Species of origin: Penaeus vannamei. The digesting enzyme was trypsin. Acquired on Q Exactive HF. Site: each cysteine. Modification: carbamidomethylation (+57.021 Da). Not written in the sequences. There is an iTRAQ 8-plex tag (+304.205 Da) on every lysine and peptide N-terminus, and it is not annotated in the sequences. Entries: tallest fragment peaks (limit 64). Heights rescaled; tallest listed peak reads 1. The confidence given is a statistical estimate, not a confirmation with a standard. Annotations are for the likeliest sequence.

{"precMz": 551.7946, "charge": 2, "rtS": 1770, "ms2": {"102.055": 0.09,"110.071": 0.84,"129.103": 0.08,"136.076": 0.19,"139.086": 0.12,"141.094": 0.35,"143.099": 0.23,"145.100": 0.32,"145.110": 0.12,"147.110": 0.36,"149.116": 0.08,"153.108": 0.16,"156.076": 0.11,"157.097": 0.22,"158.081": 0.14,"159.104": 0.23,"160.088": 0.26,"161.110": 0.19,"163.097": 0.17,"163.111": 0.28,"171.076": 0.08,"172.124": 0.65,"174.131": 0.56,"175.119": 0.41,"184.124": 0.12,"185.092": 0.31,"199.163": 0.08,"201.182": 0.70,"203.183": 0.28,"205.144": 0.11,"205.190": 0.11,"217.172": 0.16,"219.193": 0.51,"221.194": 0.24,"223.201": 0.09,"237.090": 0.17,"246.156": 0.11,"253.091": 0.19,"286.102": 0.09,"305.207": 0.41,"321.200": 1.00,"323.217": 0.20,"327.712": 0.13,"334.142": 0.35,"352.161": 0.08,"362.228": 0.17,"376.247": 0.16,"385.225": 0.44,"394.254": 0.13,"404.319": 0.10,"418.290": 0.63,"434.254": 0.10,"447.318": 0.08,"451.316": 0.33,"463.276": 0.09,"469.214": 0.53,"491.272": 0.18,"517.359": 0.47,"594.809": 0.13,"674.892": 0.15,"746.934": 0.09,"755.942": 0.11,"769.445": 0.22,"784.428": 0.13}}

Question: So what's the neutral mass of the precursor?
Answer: A neutral mass of 1101.575 Da follows from (m/z − 1.00728) × 2.

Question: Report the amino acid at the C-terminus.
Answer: M, methionine.

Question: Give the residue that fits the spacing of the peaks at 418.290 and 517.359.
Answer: Peak-to-peak difference 99.069; matches valine (V), residue mass 99.068.

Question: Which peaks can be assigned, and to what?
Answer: 110.07 immonium H | 418.29 b1 | 517.36 b2 | 385.23 b4 2+ | 305.21 whole tag | 334.14 y3 | 769.45 b4 | 237.09 y2

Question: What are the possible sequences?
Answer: IVHDPSM
Confidence: probable, 90%
Lower-ranked matches: none found